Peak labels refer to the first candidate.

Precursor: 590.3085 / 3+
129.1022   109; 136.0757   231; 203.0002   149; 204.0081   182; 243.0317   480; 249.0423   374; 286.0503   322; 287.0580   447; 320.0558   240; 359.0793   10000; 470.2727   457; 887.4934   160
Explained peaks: y4 (470.2727)
First choice: IANGEKLDITEDPTPR
How sure: tentative
Neutral mass: 1767.904 Da

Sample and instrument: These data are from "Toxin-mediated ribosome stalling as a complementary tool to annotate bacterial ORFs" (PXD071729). Organism: Mycobacterium tuberculosis H37Rv. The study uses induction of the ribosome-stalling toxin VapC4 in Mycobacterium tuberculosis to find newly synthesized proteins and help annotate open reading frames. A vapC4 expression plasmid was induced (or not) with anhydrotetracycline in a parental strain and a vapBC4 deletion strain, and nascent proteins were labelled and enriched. Proteolytic enzyme: trypsin. Note that the instrument was Orbitrap Eclipse.